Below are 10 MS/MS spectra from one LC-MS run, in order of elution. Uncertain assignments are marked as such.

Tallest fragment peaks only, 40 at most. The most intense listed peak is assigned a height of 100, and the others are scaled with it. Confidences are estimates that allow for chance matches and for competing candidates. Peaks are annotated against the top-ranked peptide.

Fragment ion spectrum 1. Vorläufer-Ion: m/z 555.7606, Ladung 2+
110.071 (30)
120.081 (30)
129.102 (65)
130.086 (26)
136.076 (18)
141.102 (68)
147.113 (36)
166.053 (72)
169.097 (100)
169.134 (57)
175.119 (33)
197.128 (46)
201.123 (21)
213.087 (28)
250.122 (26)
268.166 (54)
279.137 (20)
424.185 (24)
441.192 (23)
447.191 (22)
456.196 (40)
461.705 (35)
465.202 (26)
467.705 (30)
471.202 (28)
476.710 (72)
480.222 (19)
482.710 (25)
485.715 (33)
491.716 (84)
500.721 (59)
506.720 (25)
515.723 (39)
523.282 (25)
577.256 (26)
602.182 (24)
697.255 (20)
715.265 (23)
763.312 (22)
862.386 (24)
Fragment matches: 166.05: y1 +M(+15.99), 279.14: y2 +I, 120.08: imm(F)
Ranked matches:
1) FKENTPDIM(+15.99) (very low, 30%)
Neutral mass: 1109.507 Da

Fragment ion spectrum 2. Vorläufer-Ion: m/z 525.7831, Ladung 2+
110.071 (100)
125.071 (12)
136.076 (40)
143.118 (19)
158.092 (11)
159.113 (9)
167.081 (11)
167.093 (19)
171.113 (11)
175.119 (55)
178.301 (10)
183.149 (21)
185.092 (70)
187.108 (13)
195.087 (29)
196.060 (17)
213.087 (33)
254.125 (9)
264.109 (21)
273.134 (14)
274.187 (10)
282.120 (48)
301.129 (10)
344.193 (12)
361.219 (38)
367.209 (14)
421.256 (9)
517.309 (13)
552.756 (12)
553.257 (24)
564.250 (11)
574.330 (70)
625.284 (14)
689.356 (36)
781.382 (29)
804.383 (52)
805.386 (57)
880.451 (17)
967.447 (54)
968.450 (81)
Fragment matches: 175.12: y1 +R, 274.19: y2 +V, 421.26: y3 +F, 781.38: y7, 880.45: y8 +V, 171.11: b2 +AV, 158.09: y1-NH3, 143.12: a2
Ranked matches:
1) AVVGSTDFVR (high, 85%)
PTMs: none
Monoisotopic mass: 1049.5506 Da
Intensity explained: 14%
Neutral mass: 1049.552 Da

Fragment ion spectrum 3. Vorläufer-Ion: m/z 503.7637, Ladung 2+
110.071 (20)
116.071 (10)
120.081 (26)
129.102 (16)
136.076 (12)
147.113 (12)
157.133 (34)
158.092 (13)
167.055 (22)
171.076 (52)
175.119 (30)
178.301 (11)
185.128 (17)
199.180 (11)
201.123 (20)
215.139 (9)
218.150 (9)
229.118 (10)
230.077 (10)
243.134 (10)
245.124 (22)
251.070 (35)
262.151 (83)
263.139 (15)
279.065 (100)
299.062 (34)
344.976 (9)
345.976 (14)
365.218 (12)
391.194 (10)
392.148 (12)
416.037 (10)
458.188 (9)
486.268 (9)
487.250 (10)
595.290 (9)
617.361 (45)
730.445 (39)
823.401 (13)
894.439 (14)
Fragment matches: 147.11: y1 +K, 218.15: y2 +A, 365.22: y3 +F, 185.13: b2 +LA, 129.10: y1-H2O, 201.12: y2-NH3, 157.13: a2, 120.08: imm(F)
Ranked matches:
1) LADINDFAK (low, 55%)
Neutral mass: 1005.513 Da

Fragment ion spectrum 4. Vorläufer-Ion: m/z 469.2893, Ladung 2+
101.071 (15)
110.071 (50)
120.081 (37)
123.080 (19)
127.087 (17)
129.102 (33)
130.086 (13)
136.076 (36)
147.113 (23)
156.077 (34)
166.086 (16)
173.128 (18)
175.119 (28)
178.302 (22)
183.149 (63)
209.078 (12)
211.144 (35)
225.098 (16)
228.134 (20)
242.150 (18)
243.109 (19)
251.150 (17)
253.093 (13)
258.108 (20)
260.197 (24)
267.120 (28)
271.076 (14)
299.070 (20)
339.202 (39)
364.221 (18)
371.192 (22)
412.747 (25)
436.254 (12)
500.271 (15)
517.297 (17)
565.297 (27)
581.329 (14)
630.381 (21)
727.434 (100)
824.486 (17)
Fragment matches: 147.11: y1 +K, 260.20: y2 +L, 517.30: y4 +QE, 630.38: y5 +L, 727.43: y6 +P, 364.22: y6^2+, 824.49: y7 +P, 412.75: y7^2+, 211.14: b2 +LP, 129.10: y1-H2O, 130.09: y1-NH3, 500.27: y4-NH3, 183.15: a2, 339.20: int(PLQ), 371.19: int(LQE), 436.25: int(PPLQ), 565.30: int(PPLQE), 581.33: int(PLQEL), 101.07: imm(Q)
Ranked matches:
1) LPPLQELK (very high, 99%)
PTMs: none
Monoisotopic mass: 936.5644 Da
Intensity explained: 53%
Neutral mass: 936.564 Da

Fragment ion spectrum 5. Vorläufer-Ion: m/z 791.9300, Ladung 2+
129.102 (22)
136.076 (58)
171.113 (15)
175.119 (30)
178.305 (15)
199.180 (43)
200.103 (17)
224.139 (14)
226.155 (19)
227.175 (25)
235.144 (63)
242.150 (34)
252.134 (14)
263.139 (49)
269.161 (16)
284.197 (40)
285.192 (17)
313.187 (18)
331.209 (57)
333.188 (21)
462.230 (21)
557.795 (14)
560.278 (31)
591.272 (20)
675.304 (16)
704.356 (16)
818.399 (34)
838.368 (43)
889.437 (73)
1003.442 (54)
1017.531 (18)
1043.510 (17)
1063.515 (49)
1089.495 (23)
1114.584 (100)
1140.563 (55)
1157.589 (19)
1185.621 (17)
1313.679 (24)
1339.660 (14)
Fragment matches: no assignments
Ranked matches: none found
Neutral mass: 1581.845 Da

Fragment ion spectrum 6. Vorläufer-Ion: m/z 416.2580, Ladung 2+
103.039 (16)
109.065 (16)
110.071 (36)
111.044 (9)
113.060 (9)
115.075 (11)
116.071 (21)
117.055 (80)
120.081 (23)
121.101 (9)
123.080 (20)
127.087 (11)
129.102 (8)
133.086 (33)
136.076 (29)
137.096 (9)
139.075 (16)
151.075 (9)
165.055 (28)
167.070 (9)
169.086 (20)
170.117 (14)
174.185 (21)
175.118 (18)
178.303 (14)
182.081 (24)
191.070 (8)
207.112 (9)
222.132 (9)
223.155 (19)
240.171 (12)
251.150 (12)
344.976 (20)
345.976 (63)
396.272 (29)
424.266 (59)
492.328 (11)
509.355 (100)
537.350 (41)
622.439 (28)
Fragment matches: 182.08: y1 +Y, 424.27: b4, 537.35: b5 +I, 396.27: a4, 509.36: a5, 136.08: imm(Y)
Ranked matches:
1) RGPLIIY (high, 90%)
PTMs: none
Monoisotopic mass: 830.5014 Da
Intensity explained: 30%
Neutral mass: 830.501 Da

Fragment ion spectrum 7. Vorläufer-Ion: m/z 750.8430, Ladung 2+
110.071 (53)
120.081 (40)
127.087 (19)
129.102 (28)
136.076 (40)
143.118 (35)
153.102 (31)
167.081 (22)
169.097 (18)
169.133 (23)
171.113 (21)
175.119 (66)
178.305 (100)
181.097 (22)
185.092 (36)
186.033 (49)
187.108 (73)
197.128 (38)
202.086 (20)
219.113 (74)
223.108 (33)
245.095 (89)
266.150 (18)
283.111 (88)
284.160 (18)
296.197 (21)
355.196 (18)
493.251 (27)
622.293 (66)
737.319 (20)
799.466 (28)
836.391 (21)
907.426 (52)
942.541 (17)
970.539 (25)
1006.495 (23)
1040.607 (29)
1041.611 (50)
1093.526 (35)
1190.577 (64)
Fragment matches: 175.12: y1 +R, 493.25: y4 +FGN, 622.29: y5 +E, 737.32: y6 +D, 836.39: y7 +V, 907.43: y8 +A, 1006.50: y9 +V, 1093.53: y10 +S, 1190.58: y11 +P, 283.11: a2, 266.15: int(PSV-H2O), 284.16: int(PSV), 355.20: int(PSVA), 120.08: imm(F), 136.08: imm(Y)
Ranked matches:
1) M(+15.99)YPSVAVDEFGNR (very high, 99%)
PTMs: oxidation on M1
Monoisotopic mass: 1499.6715 Da
Intensity explained: 38%
Neutral mass: 1499.671 Da

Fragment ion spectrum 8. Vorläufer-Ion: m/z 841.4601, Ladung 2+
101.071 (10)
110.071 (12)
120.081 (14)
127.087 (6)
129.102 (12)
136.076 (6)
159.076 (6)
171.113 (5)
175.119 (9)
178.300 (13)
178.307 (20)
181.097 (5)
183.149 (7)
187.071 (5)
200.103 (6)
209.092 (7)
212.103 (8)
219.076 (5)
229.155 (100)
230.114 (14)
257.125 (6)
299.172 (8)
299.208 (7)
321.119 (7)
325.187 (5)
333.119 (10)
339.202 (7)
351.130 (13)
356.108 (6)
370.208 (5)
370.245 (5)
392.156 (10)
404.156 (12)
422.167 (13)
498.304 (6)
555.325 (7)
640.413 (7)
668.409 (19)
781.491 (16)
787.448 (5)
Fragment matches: 229.16: y2 +PL, 299.21: b3 +KAV, 370.25: b4 +A, 498.30: b5 +Q, 555.33: b6 +G, 668.41: b7 +L, 781.49: b8 +I, 339.20: y3-H2O, 640.41: a7, 257.13: int(AQG), 299.17: int(VAQ), 370.21: int(AVAQ), 101.07: imm(Q)
Ranked matches:
1) KAVAQGLITQEDAQPL (high, 90%)
PTMs: none
Monoisotopic mass: 1680.9046 Da
Intensity explained: 46%
Neutral mass: 1680.906 Da

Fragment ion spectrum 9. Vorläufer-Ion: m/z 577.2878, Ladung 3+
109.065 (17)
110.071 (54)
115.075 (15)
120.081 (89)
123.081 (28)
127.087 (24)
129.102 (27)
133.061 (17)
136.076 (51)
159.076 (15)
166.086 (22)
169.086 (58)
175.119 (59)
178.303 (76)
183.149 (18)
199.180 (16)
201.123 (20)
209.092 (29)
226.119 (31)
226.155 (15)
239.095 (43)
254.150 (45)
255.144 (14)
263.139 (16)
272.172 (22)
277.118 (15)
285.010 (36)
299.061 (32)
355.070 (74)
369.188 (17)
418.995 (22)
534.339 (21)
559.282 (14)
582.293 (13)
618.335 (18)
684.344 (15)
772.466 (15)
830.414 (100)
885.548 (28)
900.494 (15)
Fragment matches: 618.34: y5, 830.41: y7 +PD, 277.12: y2-NH3, 159.08: a2, 120.08: imm(F)
Ranked matches:
1) DATQSNVAIPDRPAFQ (low, 60%)
Neutral mass: 1728.842 Da

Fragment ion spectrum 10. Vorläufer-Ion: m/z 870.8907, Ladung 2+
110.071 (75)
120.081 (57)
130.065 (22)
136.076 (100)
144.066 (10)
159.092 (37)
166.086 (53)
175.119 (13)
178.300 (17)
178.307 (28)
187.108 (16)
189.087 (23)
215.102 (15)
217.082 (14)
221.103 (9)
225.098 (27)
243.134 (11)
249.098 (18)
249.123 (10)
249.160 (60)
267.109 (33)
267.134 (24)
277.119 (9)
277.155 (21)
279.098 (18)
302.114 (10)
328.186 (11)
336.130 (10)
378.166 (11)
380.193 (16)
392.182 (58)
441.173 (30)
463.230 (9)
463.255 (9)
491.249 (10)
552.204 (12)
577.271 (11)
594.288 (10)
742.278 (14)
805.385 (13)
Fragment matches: 166.09: y1 +F, 267.13: y2 +T, 277.16: b2 +LY, 392.18: b3 +D, 491.25: b4 +V, 249.12: y2-H2O, 249.16: a2, 463.26: a4, 187.11: int(DV-CO), 189.09: int(ST), 215.10: int(DV), 217.08: int(TD), 225.10: int(HS), 243.13: int(LE), 249.10: int(EH-H2O), 267.11: int(EH), 279.10: int(YD), 302.11: int(DW), 328.19: int(DVL), 378.17: int(YDV), 380.19: int(LEH), 441.17: int(HSTD), 110.07: imm(H), 120.08: imm(F), 136.08: imm(Y), 159.09: imm(W)
Ranked matches:
1) LYDVLEHSTDWDTF (moderate, 75%)
Neutral mass: 1739.767 Da

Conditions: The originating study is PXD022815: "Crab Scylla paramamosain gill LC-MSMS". This sample is of Scylla paramamosain origin. The peptides come from proteins digested with trypsin. Precursors were fragmented using HCD; instrument: Orbitrap Fusion Lumos.